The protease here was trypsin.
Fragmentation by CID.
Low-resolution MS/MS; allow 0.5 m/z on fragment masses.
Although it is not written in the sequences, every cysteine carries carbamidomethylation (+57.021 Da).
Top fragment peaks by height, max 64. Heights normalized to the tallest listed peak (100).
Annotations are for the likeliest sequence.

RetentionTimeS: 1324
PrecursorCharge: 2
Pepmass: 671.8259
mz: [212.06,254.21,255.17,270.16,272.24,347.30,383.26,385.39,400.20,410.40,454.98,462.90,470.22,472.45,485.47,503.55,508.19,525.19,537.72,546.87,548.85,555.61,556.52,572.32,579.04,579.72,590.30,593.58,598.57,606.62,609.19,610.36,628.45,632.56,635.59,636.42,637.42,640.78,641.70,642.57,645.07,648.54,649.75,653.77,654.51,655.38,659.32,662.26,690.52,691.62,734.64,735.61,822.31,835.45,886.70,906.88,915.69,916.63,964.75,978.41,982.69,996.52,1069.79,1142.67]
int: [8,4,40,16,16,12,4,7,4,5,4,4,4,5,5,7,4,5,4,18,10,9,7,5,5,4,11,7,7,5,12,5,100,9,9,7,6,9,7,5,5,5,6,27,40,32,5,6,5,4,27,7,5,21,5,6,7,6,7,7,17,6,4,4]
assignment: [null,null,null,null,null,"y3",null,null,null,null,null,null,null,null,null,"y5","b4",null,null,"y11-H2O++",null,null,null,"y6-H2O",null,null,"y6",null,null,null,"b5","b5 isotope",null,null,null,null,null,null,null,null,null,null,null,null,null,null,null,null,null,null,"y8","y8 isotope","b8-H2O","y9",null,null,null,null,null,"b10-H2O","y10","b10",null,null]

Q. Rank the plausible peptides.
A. MTQFTGSSGVATR
Chance of being right: 99%
Also possible: nothing close